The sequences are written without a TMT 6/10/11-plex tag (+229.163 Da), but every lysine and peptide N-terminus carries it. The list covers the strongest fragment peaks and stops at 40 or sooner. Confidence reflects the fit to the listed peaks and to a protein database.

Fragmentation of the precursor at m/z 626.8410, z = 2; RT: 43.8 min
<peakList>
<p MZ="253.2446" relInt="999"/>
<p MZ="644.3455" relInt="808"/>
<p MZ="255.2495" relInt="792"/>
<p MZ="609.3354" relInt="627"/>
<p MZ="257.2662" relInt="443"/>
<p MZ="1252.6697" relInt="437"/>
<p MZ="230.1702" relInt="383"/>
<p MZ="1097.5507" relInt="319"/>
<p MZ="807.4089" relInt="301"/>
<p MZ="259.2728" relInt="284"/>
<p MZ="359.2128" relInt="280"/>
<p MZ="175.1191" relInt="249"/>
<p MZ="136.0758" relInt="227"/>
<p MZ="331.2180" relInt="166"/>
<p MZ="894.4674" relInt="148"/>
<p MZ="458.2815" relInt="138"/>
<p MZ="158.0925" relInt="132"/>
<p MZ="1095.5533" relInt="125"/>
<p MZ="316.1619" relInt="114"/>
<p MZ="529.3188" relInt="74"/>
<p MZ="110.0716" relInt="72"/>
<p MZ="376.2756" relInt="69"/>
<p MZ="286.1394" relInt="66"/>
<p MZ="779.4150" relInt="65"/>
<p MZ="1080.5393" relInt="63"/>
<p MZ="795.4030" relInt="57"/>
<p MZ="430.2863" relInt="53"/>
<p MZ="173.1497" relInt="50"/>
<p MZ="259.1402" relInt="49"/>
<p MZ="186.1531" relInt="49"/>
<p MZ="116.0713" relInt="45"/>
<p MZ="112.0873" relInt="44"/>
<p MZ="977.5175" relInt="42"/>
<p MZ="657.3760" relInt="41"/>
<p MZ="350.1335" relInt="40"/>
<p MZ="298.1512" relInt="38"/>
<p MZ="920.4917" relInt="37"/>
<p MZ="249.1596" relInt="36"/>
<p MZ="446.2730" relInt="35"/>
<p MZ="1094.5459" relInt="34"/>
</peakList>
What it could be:
1. EVADYLGTR: 99%
PTMs: only the fixed ones
Calculated mass: 1251.6662 Da
Precursor error: +1.0 ppm
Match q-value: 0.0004
Order not shown by the fragments: none
Fragment annotation: immonium R-NH3 (112.0873); immonium Y (136.0758); y1-NH3 (158.0925); y1 (175.1191); whole tag (230.1702); y2-NH3 (259.1402); VAD internal (286.1394); y3-NH3 (316.1619); a1 (331.2180); ADY internal (350.1335); b1 (359.2128); a2 (430.2863); y4 (446.2730); b2 (458.2815); b3 (529.3188); y5 (609.3354); b4 (644.3455); a5 (779.4150); y7 (795.4030); b5 (807.4089); y8 (894.4674); b6 (920.4917); b7 (977.5175); prec (1252.6697)

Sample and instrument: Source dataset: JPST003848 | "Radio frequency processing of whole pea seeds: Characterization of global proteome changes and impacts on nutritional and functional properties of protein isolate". The biological material was derived from Lathyrus oleraceus subsp. oleraceus. Enzymatic digestion was performed using trypsin. Mass spectrometer: Q Exactive.